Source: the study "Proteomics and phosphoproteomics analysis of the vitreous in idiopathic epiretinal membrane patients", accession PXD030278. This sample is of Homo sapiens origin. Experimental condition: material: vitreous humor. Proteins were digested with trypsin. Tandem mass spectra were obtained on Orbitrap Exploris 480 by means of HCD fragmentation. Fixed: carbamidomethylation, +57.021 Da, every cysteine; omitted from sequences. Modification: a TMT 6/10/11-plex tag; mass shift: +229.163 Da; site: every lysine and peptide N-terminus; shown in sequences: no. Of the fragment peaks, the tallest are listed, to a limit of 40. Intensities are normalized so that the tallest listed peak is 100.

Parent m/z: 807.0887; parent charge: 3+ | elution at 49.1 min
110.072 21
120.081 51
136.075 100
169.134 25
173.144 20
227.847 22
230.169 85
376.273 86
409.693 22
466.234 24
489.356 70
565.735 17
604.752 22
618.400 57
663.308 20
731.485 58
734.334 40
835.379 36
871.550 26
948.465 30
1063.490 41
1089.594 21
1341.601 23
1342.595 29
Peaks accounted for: 376.27 [y1], 489.36 [y2], 618.40 [y3], 731.49 [y4], 734.33 [b6], 835.38 [b7], 948.47 [b8], 1063.49 [b9], 136.08 [Imm-Y], 230.17 [whole tag]
Assignment: GGM(ox)GDATLDYDYALLELK
Probability: 99%
Modifications: oxidation on M3; Chemical formula: C102[13C]8H173N21[15N]2O35S; Monoisotopic mass: 2418.2394 Da; Mass error: +2.0 ppm; Share of listed intensity explained: 64%; Bond coverage: 8 of 17; Protein match: Inactive serine protease 35 (PRSS35, Q8N3Z0); Location: 266-283; Measured neutral mass: 2418.244 Da; Order taken from the database: G1-A6, Y10-L14